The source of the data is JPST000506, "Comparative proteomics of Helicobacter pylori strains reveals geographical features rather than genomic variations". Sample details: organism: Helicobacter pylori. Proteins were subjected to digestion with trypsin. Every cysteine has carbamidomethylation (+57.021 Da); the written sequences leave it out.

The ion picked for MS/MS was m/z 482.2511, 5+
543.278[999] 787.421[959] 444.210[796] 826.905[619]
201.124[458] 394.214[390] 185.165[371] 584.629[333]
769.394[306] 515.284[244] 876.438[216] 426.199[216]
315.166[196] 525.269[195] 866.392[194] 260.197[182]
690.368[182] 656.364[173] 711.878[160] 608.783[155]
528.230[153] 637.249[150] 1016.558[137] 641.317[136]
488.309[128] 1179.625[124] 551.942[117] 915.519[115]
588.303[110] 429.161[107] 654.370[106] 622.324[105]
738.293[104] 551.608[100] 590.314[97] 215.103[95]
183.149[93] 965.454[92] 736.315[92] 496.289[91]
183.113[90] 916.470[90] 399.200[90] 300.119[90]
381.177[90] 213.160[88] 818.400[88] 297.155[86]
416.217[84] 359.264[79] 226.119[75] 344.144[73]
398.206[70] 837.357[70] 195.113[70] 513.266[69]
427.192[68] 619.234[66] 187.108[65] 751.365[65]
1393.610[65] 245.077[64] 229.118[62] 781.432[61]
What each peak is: y(2) (260.197); y(3) (359.264); y(4) (488.309); y(6) (690.368); y(7) (787.421); y(7)^2 (394.214); y(8) (915.519); y(9) (1016.558); y(10) (1179.625); y(10)^2 (590.314); y(11)^2 (654.370); y(12)^2 (711.878); y(13)^2 (769.394); y(13)^3 (513.266); y(14)^2 (826.905); y(14)^3 (551.608); y(15)^2 (876.438); y(15)^3 (584.629); y(16)^3 (622.324); b(3) (315.166); b(4) (444.210); b(5) (543.278); b(6) (656.364); b(2)-NH3 (183.113); b(3)-H2O (297.155); b(4)-H2O (426.199); b(5)-H2O (525.269); a(4) (416.217); a(5) (515.284); internal-VI-CO (185.165); internal-VD-CO (187.108); internal-EV-CO (201.124); internal-VI (213.160); internal-VD (215.103); internal-EV (229.118); internal-DE (245.077); internal-PSD (300.119); internal-DEV (344.144); internal-PSDE (429.161); internal-PSDEV (528.230); internal-PSDEVL (641.317); y(14)^3+i (551.942)
Candidate: KADEVIVDDDKYTKPSDEVLK (confidence 99%)
Mods: none | Formula: C105H171N25O39 | Monoisotopic mass: 2406.2166 Da | Explained intensity: 82% | Backbone bonds with an ion: 16 of 20 | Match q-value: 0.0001 | Taxon: Helicobacter pylori | Neutral mass: 2406.219 Da | Order not shown by the fragments: K1-D3, S16-D17, L20-K21